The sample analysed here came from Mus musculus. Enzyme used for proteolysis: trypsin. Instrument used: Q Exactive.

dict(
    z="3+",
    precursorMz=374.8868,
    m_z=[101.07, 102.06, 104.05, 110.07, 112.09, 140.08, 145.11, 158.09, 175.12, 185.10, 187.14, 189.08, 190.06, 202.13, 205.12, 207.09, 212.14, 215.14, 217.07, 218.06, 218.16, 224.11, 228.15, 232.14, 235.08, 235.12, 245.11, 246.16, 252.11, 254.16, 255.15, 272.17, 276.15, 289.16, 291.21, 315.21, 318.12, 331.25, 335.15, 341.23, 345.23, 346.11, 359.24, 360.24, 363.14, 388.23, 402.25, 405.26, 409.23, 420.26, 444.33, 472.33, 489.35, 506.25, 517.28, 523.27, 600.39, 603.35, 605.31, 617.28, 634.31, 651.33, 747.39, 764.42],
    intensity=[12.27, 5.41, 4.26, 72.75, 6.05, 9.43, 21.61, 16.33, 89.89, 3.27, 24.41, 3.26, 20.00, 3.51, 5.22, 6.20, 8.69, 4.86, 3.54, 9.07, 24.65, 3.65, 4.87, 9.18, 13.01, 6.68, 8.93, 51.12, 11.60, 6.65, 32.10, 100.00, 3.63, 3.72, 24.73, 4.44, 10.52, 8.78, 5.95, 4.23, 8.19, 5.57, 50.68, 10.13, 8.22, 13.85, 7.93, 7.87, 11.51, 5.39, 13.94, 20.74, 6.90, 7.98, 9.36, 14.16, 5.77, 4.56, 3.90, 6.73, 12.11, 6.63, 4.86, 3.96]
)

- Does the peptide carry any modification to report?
  Yes, an iTRAQ 4-plex tag on the N-terminus.

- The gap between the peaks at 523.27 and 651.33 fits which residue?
  Peak-to-peak difference 128.06; matches glutamine (Q), residue mass 128.06.

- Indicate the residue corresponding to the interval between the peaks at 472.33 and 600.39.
  Observed 128.06, residue mass 128.06, matched to glutamine (Q).

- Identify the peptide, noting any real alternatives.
  [+144.1021]-TLLQNHPR
Probability correct: 99%

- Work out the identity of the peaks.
  immonium Q at 101.07, immonium H at 110.07, immonium R-17 at 112.09, intact tag at 145.11, y1-17 at 158.09, y1 at 175.12, y3^2+ at 205.12, a1 at 218.16, internal NH-28 at 224.11, internal HP at 235.12, b1 at 246.16, internal NH at 252.11, y2-18 at 254.16, y2-17 at 255.15, y2 at 272.17, a2 at 331.25, b2-18 at 341.23, b2 at 359.24, y3 at 409.23, a3 at 444.33, b3 at 472.33, y4-17 at 506.25, y4 at 523.27, b4 at 600.39, y5-17 at 634.31, y5 at 651.33, y6-17 at 747.39, y6 at 764.42

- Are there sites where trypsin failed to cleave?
  Zero missed sites.

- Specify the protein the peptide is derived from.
  Carnitine O-acetyltransferase (Crat, P47934), residues 616 to 623.